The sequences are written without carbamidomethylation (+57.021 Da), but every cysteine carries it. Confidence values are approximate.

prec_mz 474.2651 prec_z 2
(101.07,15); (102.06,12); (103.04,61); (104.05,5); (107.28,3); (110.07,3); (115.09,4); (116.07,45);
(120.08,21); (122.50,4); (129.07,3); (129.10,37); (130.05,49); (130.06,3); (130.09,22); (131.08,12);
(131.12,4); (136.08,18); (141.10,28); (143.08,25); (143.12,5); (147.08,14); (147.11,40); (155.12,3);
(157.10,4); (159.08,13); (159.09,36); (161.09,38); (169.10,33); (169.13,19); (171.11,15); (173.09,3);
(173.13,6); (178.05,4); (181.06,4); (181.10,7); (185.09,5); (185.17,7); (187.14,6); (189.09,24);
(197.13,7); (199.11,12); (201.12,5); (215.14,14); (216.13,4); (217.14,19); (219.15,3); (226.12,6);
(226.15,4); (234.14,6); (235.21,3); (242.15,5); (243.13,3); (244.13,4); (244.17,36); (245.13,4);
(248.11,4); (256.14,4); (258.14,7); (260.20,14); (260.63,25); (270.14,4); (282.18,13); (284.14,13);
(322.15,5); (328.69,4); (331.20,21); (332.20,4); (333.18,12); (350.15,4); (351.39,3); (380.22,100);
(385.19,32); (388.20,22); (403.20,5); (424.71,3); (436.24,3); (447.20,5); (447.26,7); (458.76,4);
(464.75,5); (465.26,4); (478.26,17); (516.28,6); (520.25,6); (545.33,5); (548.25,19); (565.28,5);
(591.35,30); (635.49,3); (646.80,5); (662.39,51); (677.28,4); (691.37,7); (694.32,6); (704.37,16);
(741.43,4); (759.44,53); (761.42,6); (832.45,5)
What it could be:
- STPALFSPK - secure, 99%
Modifications: none; Elemental formula: C44H70N10O13; Calculated mass: 946.5124 Da; Precursor error: +3.4 ppm; Intensity explained: 39%; Bond coverage: 7 of 8; Protein match: Apoptosis facilitator Bcl-2-like protein 14 (BCL2L14, Q9BZR8); Precursor neutral mass: 946.516 Da; Residues the ladder does not order: S1-T2
Marked peaks:
* 120.08 = imm(F)
* 129.10 = y1-H2O
* 130.09 = y1-NH3
* 147.11 = y1
* 161.09 = a2
* 189.09 = b2
* 244.17 = y2
* 258.14 = a3
* 282.18 = int(PAL)
* 331.20 = y3
* 332.20 = int(ALF)
* 380.22 = y7(2+)
* 465.26 = prec-H2O(2+)
* 478.26 = y4
* 591.35 = y5
* 662.39 = y6
* 704.37 = b7
* 741.43 = y7-H2O
* 759.44 = y7

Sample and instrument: The material is from Homo sapiens. Conditions of this sample: material: colorectal tissue, microdissected cells (FFPE); clinical group: adenoma. Digestion was done with trypsin. Method used for fragmentation: HCD.